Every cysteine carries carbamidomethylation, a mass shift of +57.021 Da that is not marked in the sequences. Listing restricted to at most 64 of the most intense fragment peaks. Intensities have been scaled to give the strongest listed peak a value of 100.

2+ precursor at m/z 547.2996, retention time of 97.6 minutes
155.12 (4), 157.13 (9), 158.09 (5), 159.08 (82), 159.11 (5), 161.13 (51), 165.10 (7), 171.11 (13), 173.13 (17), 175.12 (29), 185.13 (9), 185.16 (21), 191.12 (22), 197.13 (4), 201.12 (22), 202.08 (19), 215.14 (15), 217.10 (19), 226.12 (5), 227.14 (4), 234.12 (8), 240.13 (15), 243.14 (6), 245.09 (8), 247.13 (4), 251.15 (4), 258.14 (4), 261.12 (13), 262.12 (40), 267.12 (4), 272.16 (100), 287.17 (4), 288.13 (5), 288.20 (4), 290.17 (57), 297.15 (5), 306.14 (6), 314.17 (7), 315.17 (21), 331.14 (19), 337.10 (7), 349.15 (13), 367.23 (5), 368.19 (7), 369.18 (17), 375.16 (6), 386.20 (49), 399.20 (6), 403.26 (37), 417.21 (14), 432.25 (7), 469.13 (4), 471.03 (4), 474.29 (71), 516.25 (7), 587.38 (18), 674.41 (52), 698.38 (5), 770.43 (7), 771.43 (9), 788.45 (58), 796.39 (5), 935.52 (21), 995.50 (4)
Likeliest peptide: SAFNSIAIE(me)K
Chance of being right: 70%
Lower-ranked matches: SAFNSIAIEK(me) - 20%
The peaks do not settle the modification site.
Taxon: Mus musculus; Neutral mass: 1092.585 Da
Explained peaks (first sequence):
ion	m/z
y2	290.17
y3	403.26
y4	474.29
y5	587.38
y6	674.41
y7	788.45
y8	935.52
b2	159.08
b3	306.14
y2-H2O	272.16
y7-H2O	770.43
y7-NH3	771.43
b3-H2O	288.13
IA-CO internal	157.13
SI-CO internal	173.13
IA internal	185.13
SI internal	201.12
NS internal	202.08
FN-CO internal	234.12
FN internal	262.12
NSI-H2O internal	297.15
NSI internal	315.17
FNS-H2O internal	331.14
FNS internal	349.15
NSIA internal	386.20

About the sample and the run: The sample originates from Mus musculus. Proteins were subjected to digestion with trypsin. Instrument: Q Exactive; fragmentation: HCD.